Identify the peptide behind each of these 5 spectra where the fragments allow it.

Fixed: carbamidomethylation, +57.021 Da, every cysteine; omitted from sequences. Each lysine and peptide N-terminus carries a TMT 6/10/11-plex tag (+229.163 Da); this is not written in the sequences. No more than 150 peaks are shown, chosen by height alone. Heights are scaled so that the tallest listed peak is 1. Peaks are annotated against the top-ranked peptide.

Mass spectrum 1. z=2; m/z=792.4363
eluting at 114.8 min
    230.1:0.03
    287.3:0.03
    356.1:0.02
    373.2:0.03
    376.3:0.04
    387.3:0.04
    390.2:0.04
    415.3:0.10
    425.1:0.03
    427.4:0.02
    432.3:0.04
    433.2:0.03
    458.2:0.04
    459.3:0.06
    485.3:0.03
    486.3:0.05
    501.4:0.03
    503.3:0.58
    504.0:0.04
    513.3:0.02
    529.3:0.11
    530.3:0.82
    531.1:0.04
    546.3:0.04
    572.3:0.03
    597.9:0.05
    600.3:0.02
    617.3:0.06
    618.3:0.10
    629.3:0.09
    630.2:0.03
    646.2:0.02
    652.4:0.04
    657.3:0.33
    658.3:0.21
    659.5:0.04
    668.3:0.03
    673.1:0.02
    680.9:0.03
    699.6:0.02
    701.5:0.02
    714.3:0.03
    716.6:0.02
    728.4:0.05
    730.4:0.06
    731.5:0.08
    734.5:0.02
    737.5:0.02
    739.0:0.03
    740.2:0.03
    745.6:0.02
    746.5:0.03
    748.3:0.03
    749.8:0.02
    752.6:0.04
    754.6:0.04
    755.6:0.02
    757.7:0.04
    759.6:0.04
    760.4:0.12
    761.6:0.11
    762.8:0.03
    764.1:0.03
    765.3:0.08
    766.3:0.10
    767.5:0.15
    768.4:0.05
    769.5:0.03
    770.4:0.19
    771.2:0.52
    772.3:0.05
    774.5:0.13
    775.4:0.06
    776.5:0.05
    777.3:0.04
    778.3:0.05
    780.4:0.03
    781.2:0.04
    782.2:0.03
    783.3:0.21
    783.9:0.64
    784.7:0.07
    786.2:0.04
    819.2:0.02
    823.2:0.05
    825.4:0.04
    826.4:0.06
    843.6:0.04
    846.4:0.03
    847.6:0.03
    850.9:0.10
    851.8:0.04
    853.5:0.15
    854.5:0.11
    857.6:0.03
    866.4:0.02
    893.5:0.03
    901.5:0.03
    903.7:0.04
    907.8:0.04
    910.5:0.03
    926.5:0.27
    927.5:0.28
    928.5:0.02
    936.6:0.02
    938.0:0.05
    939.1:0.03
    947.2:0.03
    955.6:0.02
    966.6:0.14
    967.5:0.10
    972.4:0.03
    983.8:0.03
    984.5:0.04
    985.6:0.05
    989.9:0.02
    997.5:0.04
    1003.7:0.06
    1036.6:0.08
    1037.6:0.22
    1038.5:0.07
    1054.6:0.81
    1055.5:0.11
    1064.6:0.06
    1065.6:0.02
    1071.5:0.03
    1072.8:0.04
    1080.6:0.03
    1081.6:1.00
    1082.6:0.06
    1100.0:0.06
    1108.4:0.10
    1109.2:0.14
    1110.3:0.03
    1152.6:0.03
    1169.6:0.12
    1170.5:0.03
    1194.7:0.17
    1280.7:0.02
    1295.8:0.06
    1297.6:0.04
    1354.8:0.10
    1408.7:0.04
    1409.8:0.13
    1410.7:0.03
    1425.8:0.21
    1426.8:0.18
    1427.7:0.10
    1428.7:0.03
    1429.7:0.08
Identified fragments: 287.3: b1 | 373.2: y3-NH3 | 387.3: a2 | 390.2: y3 | 415.3: b2 | 485.3: y4-H2O | 486.3: y4-NH3 | 503.3: y4 | 529.3: b3 | 600.3: y5-H2O | 618.3: y5 | 629.3: a4 | 657.3: b4 | 731.5: y6 | 783.9: precursor-H2O^2+ | 853.5: b6 | 910.5: y8-NH3 | 927.5: y8 | 928.5: y8 13C | 966.6: b7 | 967.5: b7 13C | 1037.6: y9-H2O | 1064.6: b8-NH3 | 1065.6: b8-NH3 13C | 1081.6: b8 | 1082.6: b8 13C | 1152.6: y10-NH3 | 1169.6: y10 | 1170.5: y10 13C | 1194.7: b9 | 1280.7: y11-NH3 | 1295.8: b10 | 1297.6: y11 | 1409.8: b11 | 1410.7: b11 13C
Assignment: GQNQPVLN(deam)ITNR
Confidence in the match: 90%
Close rivals: GQN(deam)QPVLNITNR, 10%
Protein: Carbamoyl-phosphate synthase [ammonia], mitochondrial (Cps1, P07756)
Residues whose order the peaks leave open: P5-V6

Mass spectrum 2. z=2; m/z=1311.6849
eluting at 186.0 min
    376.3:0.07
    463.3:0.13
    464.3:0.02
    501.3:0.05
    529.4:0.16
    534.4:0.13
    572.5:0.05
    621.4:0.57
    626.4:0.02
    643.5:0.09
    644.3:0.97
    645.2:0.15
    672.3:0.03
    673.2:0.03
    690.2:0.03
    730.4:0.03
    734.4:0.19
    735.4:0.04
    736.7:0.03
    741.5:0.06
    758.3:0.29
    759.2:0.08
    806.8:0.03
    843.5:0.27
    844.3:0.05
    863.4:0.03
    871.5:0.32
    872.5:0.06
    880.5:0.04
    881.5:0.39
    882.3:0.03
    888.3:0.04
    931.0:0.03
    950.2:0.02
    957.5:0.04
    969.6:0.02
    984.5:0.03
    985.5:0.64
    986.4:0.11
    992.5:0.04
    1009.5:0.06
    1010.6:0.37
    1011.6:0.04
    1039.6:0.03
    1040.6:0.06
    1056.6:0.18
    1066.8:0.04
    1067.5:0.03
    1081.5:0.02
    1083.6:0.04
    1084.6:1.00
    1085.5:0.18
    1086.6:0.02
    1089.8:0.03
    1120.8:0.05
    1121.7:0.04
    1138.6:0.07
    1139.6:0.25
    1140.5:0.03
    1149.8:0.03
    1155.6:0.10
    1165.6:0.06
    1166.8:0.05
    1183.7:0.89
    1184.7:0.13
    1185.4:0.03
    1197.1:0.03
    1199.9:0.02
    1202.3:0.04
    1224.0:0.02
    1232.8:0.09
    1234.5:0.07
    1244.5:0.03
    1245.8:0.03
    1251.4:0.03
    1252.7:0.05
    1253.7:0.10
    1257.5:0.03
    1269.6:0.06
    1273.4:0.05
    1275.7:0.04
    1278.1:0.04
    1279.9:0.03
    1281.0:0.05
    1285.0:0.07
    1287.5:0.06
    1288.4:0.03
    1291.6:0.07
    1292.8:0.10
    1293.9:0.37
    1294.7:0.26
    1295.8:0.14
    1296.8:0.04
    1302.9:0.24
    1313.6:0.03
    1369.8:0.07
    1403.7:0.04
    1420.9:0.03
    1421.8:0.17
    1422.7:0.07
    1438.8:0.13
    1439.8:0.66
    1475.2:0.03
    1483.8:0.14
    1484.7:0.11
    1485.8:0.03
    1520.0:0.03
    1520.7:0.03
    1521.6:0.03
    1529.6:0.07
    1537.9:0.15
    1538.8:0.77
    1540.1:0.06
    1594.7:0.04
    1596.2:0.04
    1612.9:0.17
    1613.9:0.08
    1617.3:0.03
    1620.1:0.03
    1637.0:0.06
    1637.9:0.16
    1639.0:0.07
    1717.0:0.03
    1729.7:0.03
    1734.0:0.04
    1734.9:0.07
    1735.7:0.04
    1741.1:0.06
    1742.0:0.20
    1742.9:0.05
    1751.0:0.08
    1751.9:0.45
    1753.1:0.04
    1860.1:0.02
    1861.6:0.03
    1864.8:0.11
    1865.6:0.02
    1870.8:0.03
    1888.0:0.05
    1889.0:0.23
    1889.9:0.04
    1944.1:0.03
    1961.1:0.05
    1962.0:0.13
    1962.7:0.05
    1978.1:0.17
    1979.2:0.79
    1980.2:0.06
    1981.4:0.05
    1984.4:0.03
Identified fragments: 376.3: y1 | 463.3: y2 | 464.3: y2 13C | 501.3: a3 | 529.4: b3 | 534.4: y3 | 621.4: y4 | 626.4: b4-H2O | 644.3: b4 | 645.2: b4 13C | 730.4: a5 | 734.4: y5 | 735.4: y5 13C | 758.3: b5 | 759.2: b5 13C | 843.5: a6 | 871.5: b6 | 872.5: b6 13C | 881.5: y6 | 882.3: y6 13C | 957.5: a7 | 985.5: b7 | 986.4: b7 13C | 1010.6: y7 | 1011.6: y7 13C | 1056.6: a8 | 1067.5: b8-NH3 | 1084.6: b8 | 1085.5: b8 13C | 1139.6: y8 | 1140.5: y8 13C | 1155.6: a9 | 1183.7: b9 | 1184.7: b9 13C | 1253.7: y9 | 1292.8: y10-H2O | 1302.9: precursor-H2O^2+ | 1369.8: b11 | 1421.8: y11-H2O | 1439.8: y11 | 1483.8: b12 | 1484.7: b12 13C | 1538.8: y12 | 1594.7: b13-H2O | 1612.9: b13 | 1613.9: b13 13C | 1637.9: y13 | 1639.0: y13 13C | 1734.0: y14-H2O | 1734.9: y14-NH3 | 1742.0: b14 | 1742.9: b14 13C | 1751.9: y14 | 1753.1: y14 13C | 1889.0: b15 | 1889.9: b15 13C | 1961.1: y16-H2O | 1962.0: y16-NH3 | 1979.2: y16 | 1980.2: y16 13C
Assignment: LGEDNINVVEGNEQ(deam)FISASK
Confidence in the match: 60%
Close rivals: LGEDNINVVEGN(deam)EQFISASK, 35%
Protein: Serine protease 1 (PRSS1, P00760)

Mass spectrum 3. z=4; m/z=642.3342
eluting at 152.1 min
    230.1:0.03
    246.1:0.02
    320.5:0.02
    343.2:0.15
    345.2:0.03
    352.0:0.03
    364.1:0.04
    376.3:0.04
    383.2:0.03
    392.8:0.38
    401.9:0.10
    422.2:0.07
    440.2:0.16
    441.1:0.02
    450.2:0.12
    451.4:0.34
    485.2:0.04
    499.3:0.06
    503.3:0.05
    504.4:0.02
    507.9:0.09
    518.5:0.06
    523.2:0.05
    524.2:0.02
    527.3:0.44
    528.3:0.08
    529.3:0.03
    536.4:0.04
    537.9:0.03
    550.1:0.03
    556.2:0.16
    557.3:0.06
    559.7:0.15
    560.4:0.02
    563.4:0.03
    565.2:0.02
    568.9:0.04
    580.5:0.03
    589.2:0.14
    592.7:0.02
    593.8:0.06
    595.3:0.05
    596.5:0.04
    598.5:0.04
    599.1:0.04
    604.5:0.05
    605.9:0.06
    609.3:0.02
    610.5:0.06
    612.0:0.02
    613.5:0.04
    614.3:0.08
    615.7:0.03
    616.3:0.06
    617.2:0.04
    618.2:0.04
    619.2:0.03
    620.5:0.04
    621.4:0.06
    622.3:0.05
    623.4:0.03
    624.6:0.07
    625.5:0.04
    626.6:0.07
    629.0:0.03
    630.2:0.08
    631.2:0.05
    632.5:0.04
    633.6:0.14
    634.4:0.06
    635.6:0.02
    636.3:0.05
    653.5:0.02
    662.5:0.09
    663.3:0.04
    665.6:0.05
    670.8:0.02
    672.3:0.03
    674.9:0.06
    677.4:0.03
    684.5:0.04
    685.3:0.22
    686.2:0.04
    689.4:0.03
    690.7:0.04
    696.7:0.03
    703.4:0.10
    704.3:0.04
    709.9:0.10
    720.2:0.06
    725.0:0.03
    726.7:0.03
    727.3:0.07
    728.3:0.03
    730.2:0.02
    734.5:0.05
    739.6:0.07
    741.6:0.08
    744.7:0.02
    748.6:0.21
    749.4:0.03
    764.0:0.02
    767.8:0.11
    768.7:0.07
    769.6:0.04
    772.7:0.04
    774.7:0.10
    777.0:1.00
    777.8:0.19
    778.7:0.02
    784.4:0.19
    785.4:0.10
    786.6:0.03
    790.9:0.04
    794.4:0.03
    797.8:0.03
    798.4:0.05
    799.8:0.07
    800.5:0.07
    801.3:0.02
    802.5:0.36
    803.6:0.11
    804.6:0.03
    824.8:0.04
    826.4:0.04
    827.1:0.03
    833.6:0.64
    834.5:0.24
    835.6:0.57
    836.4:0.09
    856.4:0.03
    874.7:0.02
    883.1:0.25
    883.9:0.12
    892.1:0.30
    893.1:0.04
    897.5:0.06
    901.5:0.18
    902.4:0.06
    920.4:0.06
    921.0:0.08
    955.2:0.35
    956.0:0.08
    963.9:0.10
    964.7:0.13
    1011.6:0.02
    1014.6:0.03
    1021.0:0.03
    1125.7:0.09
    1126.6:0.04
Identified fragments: 246.1: y2 | 345.2: b1 | 392.8: y8^2+ | 401.9: b6^2+ | 440.2: y4 | 441.1: y4 13C | 451.4: b7^2+ | 503.3: b3 | 507.9: b8^2+ | 527.3: y5 | 528.3: y5 13C | 556.2: y17^3+ | 589.2: y18^3+ | 616.3: b4 | 662.5: y13^2+ | 685.3: b5-H2O | 686.2: b5-H2O 13C | 703.4: b5 | 704.3: b5 13C | 727.3: y7 | 728.3: y7 13C | 748.6: y15^2+ | 774.7: b22^3+ | 777.0: y16^2+ | 784.4: y8 | 802.5: b6 | 803.6: b6 13C | 833.6: y17^2+ | 835.6: b15^2+ | 883.1: y18^2+ or b16-H2O^2+ | 892.1: b16^2+ | 897.5: y9 | 901.5: b7 | 902.4: b7 13C | 955.2: b18-H2O^2+ | 963.9: b18^2+ | 1014.6: b8
Assignment: N(deam)GTISVVLGGDHSMAIGSISGHAR
Confidence in the match: 95%
Protein: Arginase-1 (Arg1, P07824)
Residues whose order the peaks leave open: G2-T3, G10-D11, H12-A15, G21-H22, A23-R24

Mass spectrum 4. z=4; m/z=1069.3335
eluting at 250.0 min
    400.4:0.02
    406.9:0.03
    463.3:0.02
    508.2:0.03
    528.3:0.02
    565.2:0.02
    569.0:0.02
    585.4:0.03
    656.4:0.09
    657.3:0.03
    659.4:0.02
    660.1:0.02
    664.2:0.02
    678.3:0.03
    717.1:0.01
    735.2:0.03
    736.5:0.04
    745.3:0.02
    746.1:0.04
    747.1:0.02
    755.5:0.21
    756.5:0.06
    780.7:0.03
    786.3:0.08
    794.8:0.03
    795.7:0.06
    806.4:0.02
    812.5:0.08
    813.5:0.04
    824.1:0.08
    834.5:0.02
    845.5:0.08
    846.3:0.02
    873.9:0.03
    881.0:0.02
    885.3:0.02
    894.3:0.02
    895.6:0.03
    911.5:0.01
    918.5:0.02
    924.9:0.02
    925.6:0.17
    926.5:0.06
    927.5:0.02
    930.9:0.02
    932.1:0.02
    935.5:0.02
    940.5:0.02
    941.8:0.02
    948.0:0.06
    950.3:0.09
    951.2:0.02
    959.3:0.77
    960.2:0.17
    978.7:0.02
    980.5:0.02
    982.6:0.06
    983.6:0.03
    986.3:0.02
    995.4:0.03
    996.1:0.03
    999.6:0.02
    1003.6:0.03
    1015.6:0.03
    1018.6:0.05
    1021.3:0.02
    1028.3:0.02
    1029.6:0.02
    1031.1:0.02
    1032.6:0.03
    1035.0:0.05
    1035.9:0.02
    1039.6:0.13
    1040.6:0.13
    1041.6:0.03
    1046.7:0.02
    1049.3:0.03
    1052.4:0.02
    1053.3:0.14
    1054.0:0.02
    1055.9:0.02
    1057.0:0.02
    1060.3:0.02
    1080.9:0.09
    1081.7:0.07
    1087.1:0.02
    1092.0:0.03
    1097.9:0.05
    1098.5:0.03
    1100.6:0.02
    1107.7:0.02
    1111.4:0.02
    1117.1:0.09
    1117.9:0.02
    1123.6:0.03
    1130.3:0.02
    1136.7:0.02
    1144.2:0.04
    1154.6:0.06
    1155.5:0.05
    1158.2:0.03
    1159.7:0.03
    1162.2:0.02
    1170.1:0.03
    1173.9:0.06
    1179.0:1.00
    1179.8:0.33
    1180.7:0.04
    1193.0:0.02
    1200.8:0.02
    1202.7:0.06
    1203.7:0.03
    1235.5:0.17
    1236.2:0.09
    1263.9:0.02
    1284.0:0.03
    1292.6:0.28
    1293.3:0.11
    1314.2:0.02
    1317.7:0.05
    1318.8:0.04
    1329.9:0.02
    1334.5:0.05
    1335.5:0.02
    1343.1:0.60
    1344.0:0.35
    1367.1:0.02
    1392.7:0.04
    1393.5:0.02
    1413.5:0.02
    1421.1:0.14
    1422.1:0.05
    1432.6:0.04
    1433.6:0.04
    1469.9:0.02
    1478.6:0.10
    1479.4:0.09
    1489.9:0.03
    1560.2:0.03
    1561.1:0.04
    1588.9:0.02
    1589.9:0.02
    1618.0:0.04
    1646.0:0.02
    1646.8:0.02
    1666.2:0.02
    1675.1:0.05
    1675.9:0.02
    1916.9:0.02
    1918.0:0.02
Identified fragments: 585.4: b5 | 656.4: b6 | 657.3: b6 13C | 755.5: b7 | 756.5: b7 13C | 786.3: y19^3+ | 812.5: b8 | 813.5: b8 13C | 845.5: b17^2+ | 925.6: b9 | 926.5: b9 13C | 950.3: b19-H2O^2+ | 959.3: b19^2+ | 982.6: b10 | 983.6: b10 13C | 1039.6: y9 or b11 | 1080.9: y17^2+ | 1154.6: b12 | 1155.5: b12 13C | 1179.0: y19^2+ | 1202.7: y10 | 1203.7: y10 13C | 1235.5: y20^2+ | 1292.6: y21^2+ | 1317.7: b13 | 1318.8: b13 13C | 1343.1: y22^2+ | 1421.1: y24^2+ | 1478.6: y25^2+ | 1489.9: b15
Assignment: VAGAGAVGLGGDYDGVTNLPVGLEDVSKYPDLIAELLR picked at isotope +2
Confidence in the match: 60%
Close rivals: VAGAGAVGLGGDYDGVTN(deam)LPVGLEDVSKYPDLIAELLR picked at isotope +1, 35%
Protein: Dipeptidase 1 (Dpep1, P31430)

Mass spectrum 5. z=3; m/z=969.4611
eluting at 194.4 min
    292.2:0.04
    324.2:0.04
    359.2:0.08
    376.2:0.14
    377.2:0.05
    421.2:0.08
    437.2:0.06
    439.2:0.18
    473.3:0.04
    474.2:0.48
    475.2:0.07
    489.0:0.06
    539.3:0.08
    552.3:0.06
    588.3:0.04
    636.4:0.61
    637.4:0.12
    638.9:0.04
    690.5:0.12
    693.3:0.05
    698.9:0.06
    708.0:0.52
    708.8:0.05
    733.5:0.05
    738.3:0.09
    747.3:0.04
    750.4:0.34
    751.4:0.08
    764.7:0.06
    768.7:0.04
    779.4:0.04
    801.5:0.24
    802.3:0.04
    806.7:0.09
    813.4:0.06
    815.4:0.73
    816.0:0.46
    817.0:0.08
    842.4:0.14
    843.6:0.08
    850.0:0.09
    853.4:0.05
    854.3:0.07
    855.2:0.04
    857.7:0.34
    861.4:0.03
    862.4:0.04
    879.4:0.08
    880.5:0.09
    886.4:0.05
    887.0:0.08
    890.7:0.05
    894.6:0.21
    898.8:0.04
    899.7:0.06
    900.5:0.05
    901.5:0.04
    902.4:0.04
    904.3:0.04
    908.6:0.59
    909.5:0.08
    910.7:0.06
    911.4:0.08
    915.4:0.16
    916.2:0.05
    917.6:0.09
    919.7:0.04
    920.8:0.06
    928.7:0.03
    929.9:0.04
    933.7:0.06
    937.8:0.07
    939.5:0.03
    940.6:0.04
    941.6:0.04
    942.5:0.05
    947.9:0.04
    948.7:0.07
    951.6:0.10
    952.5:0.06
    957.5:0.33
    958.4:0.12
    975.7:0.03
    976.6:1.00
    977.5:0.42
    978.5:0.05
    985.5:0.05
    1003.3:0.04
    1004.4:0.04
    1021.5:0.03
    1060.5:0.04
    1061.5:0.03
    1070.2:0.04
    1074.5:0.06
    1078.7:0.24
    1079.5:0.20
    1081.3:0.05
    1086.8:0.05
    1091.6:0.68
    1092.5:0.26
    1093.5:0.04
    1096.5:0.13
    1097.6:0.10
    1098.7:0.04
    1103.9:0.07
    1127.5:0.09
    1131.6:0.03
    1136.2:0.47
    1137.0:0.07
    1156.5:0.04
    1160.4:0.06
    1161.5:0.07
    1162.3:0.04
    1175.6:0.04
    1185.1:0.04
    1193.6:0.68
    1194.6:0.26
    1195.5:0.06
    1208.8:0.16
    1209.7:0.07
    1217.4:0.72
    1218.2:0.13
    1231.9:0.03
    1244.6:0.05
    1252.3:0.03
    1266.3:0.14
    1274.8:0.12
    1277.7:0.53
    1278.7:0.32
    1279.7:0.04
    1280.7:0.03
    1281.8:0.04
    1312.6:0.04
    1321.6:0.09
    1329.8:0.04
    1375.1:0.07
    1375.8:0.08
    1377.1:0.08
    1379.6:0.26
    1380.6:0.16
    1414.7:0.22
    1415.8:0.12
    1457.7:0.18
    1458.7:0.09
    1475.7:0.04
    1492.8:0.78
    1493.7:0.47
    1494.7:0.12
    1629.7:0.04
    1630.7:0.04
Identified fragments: 376.2: y1 | 377.2: y1 13C | 474.2: b2 | 475.2: b2 13C | 539.3: y2 | 588.3: b3 | 636.4: y3 | 637.4: y3 13C | 690.5: b9^2+ | 708.0: y9^2+ | 733.5: y4-NH3 | 750.4: y4 | 751.4: y4 13C | 801.5: b5 | 815.4: b11^2+ | 857.7: y11^2+ | 879.4: y5 | 908.6: b12^2+ | 915.4: b6 or y12^2+ | 976.6: y6 | 977.5: y6 13C | 1060.5: b7-H2O | 1074.5: y7-NH3 | 1091.6: y7 | 1092.5: y7 13C | 1127.5: b16-NH3^2+ or b16-H2O^2+ | 1136.2: b16^2+ | 1193.6: b8 | 1194.6: b8 13C | 1217.4: y17^2+ | 1266.3: b18^2+ | 1274.8: y18^2+ | 1277.7: y8 | 1278.7: y8 13C | 1379.6: b9 | 1380.6: b9 13C | 1414.7: y9 | 1415.8: y9 13C | 1492.8: b10 | 1493.7: b10 13C | 1629.7: b11 | 1630.7: b11 13C
Assignment: EN(deam)NNVNYDWIHWDPENPYK
Confidence in the match: 60%
Close rivals: ENNN(deam)VNYDWIHWDPENPYK, 20%; ENN(deam)NVNYDWIHWDPENPYK, 15%
Protein: 1,4-alpha-glucan branching enzyme (Gbe1, A0A0G2JTB2)

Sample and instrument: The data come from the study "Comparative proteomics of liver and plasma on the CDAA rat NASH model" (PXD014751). The origin of the sample is Rattus norvegicus. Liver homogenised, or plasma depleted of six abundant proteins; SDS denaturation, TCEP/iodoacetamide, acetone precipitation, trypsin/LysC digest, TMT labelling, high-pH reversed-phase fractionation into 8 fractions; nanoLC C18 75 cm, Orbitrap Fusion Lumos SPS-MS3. Conditions of this sample: strain: Han Wistar (RjHan:WI); time: 12 weeks on diet; diet: CDAA and CSAA animals mixed in one TMT plex. Digested with trypsin. Instrument = Orbitrap Fusion Lumos; fragmentation = CID. Expect fragment mass errors of up to 0.5 m/z.